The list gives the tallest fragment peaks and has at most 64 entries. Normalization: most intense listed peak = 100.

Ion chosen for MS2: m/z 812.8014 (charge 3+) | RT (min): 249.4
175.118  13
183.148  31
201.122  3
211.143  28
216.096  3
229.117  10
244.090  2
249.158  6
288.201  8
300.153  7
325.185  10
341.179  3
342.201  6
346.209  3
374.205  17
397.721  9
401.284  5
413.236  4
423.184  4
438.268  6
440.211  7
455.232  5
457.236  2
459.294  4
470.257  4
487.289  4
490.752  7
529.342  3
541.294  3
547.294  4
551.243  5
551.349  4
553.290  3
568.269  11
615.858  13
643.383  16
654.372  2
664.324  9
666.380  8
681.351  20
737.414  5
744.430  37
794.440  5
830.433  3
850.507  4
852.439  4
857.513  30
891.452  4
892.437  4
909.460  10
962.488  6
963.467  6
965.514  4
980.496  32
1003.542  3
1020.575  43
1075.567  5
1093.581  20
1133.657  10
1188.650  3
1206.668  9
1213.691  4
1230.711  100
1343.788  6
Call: QDPVQILDALLPLYITNQILR, almost certain
Chemical formula: C112H186N28O32; Intensity explained: 89%; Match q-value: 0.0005; Neutral mass: 2435.382 Da; Termini: one end was not made by the enzyme
Marked peaks: y1 175.118 | int. LP-CO 183.148 | int. LD-CO 201.122 | int. LP 211.143 | a2 216.096 | int. LD 229.117 | b2 244.090 | y2 288.201 | int. LDA 300.153 | int. PVQ 325.185 | int. ILD 342.201 | int. PLY 374.205 | y3 401.284 | int. ILDA 413.236 | b4-NH3 423.184 | int. PVQI 438.268 | b4 440.211 | int. ITNQ 457.236 | int. QILD 470.257 | int. LPLY 487.289 | y4 529.342 | b5-NH3 551.243 | int. PVQIL 551.349 | b5 568.269 | y10++ 615.858 | y5 643.383 | b6-NH3 664.324 | int. PVQILD 666.380 | b6 681.351 | y6 744.430 | b7 794.440 | y7 857.513 | b8-H2O 891.452 | b8-NH3 892.437 | b8 909.460 | b9-H2O 962.488 | b9-NH3 963.467 | b9 980.496 | y8-NH3 1003.542 | y8 1020.575 | b10-H2O 1075.567 | b10 1093.581 | y9 1133.657 | b11-H2O 1188.650 | b11 1206.668 | y10-NH3 1213.691 | y10 1230.711 | y11 1343.788

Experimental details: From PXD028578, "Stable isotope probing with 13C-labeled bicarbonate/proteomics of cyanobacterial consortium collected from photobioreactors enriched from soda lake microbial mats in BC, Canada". Biological source: Phormidium sp. OSCR. Cell pellets lysed in SDT buffer with bead beating and heating; FASP tryptic digestion; nanoLC on 50 cm PepMap C18 column, 260 min gradient, Q Exactive Plus Orbitrap; 13C/12C of peptides by Calis-p. Experimental condition: material: cell pellet; treatment: 13C-bicarbonate (2% 13C); setting: stirred photobioreactor, 16:8 h light:dark. For digestion, trypsin was used. Fragmentation used: HCD.